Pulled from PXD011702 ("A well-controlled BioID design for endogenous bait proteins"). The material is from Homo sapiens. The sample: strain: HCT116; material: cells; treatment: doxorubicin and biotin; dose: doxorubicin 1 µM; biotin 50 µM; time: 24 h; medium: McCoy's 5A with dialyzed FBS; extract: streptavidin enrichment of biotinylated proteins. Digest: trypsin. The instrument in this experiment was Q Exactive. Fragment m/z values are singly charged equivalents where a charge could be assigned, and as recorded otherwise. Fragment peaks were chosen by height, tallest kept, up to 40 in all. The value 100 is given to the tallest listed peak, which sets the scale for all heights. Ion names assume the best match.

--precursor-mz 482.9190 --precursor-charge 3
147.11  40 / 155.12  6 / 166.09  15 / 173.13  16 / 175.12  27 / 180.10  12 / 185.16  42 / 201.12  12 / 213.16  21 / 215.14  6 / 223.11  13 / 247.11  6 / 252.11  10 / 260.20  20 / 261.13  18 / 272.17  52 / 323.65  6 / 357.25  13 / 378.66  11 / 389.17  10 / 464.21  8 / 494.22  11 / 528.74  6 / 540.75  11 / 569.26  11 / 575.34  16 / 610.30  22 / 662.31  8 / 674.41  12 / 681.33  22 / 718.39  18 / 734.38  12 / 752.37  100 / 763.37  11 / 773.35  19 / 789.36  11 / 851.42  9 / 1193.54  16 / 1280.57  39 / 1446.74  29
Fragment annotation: 147.11 [y1] | 260.20 [y2] | 773.35 [b6] | 575.34 [y5] | 674.41 [y6] | 494.22 [b8++] | 378.66 [b6-NH3++] | 389.17 [b3] | 252.11 [b2] | 528.74 [b9-H2O++]
Candidate: NHHQQQVDSIIK
Assignment confidence: 99%
Modified residues: none | Molecular formula: C61H99N21O20 | Precursor error: -1.6 ppm | Bond coverage: 7 of 11 | Organism: Homo sapiens